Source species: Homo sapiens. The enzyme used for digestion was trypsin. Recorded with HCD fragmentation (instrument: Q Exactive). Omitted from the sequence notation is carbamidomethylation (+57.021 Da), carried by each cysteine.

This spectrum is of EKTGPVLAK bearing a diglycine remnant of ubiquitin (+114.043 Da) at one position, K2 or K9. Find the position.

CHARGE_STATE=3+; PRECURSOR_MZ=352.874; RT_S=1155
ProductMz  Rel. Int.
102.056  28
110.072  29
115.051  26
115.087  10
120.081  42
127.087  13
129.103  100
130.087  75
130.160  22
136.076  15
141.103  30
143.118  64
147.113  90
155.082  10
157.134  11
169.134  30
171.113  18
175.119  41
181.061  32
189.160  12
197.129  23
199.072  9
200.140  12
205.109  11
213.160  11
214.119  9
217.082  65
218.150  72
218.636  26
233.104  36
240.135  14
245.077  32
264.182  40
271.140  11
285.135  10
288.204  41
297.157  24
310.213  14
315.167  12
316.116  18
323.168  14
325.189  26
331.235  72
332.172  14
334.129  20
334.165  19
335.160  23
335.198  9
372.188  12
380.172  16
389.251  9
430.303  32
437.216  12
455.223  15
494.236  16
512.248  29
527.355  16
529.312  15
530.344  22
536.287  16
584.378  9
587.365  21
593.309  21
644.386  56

The modification resides on K2; written in full, EK[GG]TGPVLAK. Take y1 at 147.113, y2 at 218.150 and y3 at 331.235: this evidence fits K2 and not K9.

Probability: 99%
Peak labels:
a1	102.056
y1-H2O	129.103
y1-NH3	130.087
y1	147.113
y2-H2O	200.140
y2	218.150
y5^2	264.182
internal-PVL	310.213
y3	331.235
b2	372.188
y4	430.303
b3-H2O	455.223
b4-H2O	512.248
y5	527.355
y6	584.378